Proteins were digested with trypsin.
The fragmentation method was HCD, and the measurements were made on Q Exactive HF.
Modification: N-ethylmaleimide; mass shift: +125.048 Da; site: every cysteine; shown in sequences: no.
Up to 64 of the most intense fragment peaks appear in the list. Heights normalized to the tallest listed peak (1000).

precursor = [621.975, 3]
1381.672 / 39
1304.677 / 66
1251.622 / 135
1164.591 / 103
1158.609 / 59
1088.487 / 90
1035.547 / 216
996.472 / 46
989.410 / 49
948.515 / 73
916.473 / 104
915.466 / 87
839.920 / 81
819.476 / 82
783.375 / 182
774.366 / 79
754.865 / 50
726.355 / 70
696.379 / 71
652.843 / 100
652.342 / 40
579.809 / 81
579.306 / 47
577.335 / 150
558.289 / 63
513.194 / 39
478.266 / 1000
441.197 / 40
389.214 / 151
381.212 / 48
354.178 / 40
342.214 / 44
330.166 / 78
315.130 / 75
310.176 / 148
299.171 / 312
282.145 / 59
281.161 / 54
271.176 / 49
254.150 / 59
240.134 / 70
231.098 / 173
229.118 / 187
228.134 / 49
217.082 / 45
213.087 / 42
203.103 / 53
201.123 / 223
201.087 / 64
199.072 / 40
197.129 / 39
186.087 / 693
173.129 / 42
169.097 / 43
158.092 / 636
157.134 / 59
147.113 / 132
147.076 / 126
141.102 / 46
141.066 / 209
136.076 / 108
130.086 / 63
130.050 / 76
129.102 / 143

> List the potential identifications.
#1 NAIGGAESESEK(+114.04)VPAYK - 0.99

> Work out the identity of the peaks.
y1-H2O at 129.102 | y1-NH3 at 130.086 | immonium Y at 136.076 | int(PA-CO) at 141.102 | y2-NH3++ at 147.076 | y1 at 147.113 | a2 at 158.092 | int(PA) at 169.097 | b2 at 186.087 | int(VP) at 197.129 | int(ES-H2O) at 199.072 | int(AE) at 201.087 | int(ES) at 217.082 | int(IGG) at 228.134 | a3 at 271.176 | b3-H2O at 281.161 | b3-NH3 at 282.145 | b3 at 299.171 | y2 at 310.176 | int(GGAE) at 315.130 | int(K(+114.04)V) at 342.214 | y3 at 381.212 | y4 at 478.266 | int(SEK(+114.04)V) at 558.289 | y5 at 577.335 | y12++ at 726.355 | y13++ at 754.865 | y14-H2O++ at 774.366 | y14++ at 783.375 | y6 at 819.476 | y15++ at 839.920 | y7 at 948.515 | y8 at 1035.547 | y9 at 1164.591 | y10 at 1251.622